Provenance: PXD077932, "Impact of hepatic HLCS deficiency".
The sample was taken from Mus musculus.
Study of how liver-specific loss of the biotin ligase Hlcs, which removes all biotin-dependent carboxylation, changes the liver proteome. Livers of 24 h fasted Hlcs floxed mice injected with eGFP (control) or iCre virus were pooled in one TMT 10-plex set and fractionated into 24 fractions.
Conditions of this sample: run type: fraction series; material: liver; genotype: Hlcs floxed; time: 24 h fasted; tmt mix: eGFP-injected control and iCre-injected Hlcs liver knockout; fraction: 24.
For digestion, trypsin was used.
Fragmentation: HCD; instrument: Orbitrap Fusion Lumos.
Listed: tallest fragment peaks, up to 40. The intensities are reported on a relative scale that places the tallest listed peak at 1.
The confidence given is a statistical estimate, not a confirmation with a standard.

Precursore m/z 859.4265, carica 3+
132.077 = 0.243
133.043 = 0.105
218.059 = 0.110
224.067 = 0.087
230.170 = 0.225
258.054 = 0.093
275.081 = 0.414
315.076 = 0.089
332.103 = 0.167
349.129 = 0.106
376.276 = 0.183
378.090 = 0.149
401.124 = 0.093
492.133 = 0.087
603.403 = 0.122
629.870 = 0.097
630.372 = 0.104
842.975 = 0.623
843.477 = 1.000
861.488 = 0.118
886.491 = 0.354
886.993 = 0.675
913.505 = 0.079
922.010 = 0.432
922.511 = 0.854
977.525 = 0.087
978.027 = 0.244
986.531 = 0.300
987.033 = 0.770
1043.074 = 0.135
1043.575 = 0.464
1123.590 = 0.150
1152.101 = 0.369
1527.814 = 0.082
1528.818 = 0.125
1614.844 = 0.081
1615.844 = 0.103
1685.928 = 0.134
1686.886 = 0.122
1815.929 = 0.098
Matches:
- NC[Carbamidomethyl]GC[Carbamidomethyl]LEASPSLEQLREENLK[TMT6plex]	99%
Error: +0.1 ppm
Intensity explained: 69%
Backbone bonds with an ion: 11 of 19
Observed mass: 2575.258 Da
Order not shown by the fragments: N1-C2, P9-E12, Q13-R15, N18-L19
Marked peaks:
843.477  y5-18
922.511  y14(2+) 13C
886.993  y13(2+) 13C
842.975  y12(2+)
922.010  y14(2+)
275.081  b2
886.491  y13(2+)
986.531  y15(2+)
978.027  y15-17(2+)
230.170  intact tag
376.276  y1
332.103  b3
378.090  int. C[Carbamidomethyl]GC[Carbamidomethyl]
1043.074  y16(2+)
603.403  y3
861.488  y5
218.059  int. C[Carbamidomethyl]G
133.043  immonium C(cam)
630.372  y8(2+) 13C
629.870  y8(2+)
258.054  b2-17
315.076  b3-17
492.133  b4
977.525  y15-18(2+)
913.505  y14-17(2+)